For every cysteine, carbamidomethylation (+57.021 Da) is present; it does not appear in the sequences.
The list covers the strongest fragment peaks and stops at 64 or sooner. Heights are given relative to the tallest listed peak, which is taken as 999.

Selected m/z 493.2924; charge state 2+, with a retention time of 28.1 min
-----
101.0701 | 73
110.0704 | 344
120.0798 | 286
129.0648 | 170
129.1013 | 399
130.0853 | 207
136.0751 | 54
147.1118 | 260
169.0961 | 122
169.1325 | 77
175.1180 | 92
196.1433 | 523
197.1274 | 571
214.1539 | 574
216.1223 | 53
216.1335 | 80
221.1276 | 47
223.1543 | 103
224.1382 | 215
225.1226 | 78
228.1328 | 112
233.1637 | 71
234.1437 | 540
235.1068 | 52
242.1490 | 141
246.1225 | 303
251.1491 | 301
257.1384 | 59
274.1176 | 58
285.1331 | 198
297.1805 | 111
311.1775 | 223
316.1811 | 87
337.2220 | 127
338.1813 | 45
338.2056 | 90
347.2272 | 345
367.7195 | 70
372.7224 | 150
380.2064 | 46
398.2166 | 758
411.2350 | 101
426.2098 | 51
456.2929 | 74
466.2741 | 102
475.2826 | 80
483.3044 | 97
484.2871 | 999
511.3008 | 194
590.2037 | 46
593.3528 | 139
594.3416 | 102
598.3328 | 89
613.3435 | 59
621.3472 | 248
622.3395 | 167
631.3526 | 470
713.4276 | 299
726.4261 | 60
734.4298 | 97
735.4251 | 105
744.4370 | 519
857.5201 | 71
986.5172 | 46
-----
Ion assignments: 484.2871 is y4 | 398.2166 is LFH internal | 214.1539 is a2 | 234.1437 is y2 | 744.4370 is y6 | 631.3526 is y5 | 129.1013 is y1-H2O | 347.2272 is y3 | 110.0704 is imm(H) | 251.1491 is HL internal | 120.0798 is imm(F) | 147.1118 is y1 | 621.3472 is b5-H2O | 311.1775 is b5-H2O++ | 224.1382 is b2-H2O | 130.0853 is y1-NH3 | 285.1331 is FH internal | 511.3008 is ILFH internal | 372.7224 is y6++ | 242.1490 is b2 | 337.2220 is b3-H2O | 223.1543 is HL-CO internal | 466.2741 is y4-H2O | 411.2350 is b7-H2O++ | 734.4298 is b6-H2O | 338.2056 is b3-NH3 | 316.1811 is y5++ | 216.1335 is y2-H2O | 225.1226 is b2-NH3 | 101.0701 is a1 | 857.5201 is y7 | 367.7195 is b6-H2O++ | 726.4261 is y6-H2O | 613.3435 is y5-H2O | 257.1384 is FH-CO internal | 338.1813 is HLS internal
Top candidate: QILFHLSK
Assignment confidence: very strong
Modifications: none
Monoisotopic mass: 984.5757 Da
Mass error: -5.5 ppm
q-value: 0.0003
From protein: Response regulator receiver protein (Fjoh_0792, A5FLT8)
Location: 176-183
Measured neutral mass: 984.570 Da

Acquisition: Sampled organism(s): Flavobacterium johnsoniae UW101. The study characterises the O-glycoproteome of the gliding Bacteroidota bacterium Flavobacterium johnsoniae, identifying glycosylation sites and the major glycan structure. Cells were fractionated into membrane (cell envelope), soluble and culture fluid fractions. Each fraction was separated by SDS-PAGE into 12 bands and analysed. Sample conditions: strain: UW101; material: soluble fraction; extract: SDS-PAGE gel bands, trypsin digest. Protease used: trypsin. Analysis was carried out on Orbitrap Fusion Lumos.